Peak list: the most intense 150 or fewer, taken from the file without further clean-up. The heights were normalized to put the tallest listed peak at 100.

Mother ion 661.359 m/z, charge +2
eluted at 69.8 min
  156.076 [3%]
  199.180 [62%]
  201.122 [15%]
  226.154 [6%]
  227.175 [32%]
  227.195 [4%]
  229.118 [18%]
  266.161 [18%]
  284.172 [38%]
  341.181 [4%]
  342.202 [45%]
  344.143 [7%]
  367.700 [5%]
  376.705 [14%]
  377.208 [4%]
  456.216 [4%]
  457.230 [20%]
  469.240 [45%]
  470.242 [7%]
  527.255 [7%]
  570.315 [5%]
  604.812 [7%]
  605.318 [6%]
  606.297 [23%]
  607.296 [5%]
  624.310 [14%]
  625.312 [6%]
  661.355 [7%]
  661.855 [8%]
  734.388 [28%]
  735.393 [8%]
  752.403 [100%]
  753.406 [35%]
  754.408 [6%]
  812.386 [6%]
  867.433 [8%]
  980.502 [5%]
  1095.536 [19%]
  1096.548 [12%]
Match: ILDLDPKAGDHK [high]
Modified residues: none | Theoretical neutral mass: 1320.7038 Da | Share of listed intensity explained: 95% | Bond coverage: 8 of 11 | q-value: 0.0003 | Residues whose order the peaks leave open: P6-K7, G9-D10, H11-K12
Ions assigned: a2 at 199.180, internal LD-CO at 201.122, internal PK at 226.154, b2 at 227.175, internal LD at 229.118, y2-H2O at 266.161, y2 at 284.172, internal DPK at 341.181, b3 at 342.202, internal DLD at 344.143, y7-H2O²⁺ at 367.700, y7²⁺ at 376.705, y7²⁺ M+1 at 377.208, y4 at 456.216, internal LDLD at 457.230, internal PKAGD at 469.240, internal PKAGD M+1 at 470.242, y5 at 527.255, b5 at 570.315, y11²⁺ at 604.812, y11²⁺ M+1 at 605.318, internal PKAGDH at 606.297, internal PKAGDH M+1 at 607.296, parent²⁺ at 661.355, parent²⁺ M+1 at 661.855, y7-H2O at 734.388, y7-H2O M+1 at 735.393, y7 at 752.403, y7 M+1 at 753.406, y7 M+2 at 754.408, y8 at 867.433, y9 at 980.502, y10 at 1095.536, y10 M+1 at 1096.548

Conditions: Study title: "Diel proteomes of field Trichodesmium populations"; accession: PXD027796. Experimental condition: organism: Trichodesmium; material: colonies of mixed morphology; setting: open ocean surface, subtropical Atlantic; extract: SDS protein extract, tryptic digest. Enzymatic digestion was performed using trypsin. Spectrometer: Q Exactive HF.